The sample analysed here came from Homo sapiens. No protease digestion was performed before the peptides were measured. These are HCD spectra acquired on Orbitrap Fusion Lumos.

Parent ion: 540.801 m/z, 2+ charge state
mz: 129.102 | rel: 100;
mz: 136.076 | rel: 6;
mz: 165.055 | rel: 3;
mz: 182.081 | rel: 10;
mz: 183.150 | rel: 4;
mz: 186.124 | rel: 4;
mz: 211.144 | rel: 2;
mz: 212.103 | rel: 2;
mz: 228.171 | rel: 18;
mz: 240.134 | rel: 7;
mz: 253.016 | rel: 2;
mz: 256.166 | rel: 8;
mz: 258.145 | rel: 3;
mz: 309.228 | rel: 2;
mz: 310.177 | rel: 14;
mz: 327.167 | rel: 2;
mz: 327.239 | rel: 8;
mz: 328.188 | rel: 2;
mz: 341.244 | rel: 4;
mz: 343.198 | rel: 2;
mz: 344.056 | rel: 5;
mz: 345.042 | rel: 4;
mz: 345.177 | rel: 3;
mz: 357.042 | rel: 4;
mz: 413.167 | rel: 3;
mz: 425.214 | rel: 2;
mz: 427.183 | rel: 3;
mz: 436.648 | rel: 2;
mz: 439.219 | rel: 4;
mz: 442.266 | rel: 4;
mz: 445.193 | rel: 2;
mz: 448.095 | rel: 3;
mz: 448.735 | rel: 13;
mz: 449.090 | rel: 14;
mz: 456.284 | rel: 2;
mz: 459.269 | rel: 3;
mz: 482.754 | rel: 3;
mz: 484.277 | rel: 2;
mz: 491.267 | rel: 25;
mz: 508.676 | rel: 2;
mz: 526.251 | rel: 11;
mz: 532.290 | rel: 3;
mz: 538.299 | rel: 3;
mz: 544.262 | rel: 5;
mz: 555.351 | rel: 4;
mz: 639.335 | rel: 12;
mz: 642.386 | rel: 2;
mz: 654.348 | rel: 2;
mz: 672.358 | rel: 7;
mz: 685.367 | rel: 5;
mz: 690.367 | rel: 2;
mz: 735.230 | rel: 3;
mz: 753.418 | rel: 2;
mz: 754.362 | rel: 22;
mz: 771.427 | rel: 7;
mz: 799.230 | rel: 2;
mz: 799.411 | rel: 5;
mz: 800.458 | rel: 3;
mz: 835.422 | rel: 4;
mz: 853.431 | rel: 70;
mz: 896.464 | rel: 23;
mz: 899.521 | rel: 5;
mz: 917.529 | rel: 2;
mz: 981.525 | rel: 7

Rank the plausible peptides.
VKVDLSEKY - high

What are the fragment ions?
853.431 y7, 491.267 y8++, 754.362 y6, 228.171 b2, 310.177 y2, 639.335 y5, 526.251 y4, 182.081 y1, 327.239 b3, 240.134 int(EK-H2O), 771.427 b7, 981.525 y8, 136.076 imm. Y, 899.521 b8, 835.422 y7-H2O, 439.219 y3, 555.351 b5, 442.266 b4, 345.177 int(SEK), 482.754 y8-NH3++, 532.290 precursor-NH3++, 258.145 int(EK), 211.144 b2-NH3, 445.193 int(DLSE), 327.167 int(SEK-H2O), 309.228 b3-H2O, 328.188 int(VDL), 343.198 int(KVD), 642.386 b6, 456.284 int(KVDL), 753.418 b7-H2O
Probably mixed in: GKPNFISRY [z=2] - 186.124 b2, 425.214 y3, 538.299 y4, 685.367 y5, 799.411 y6, 896.464 y7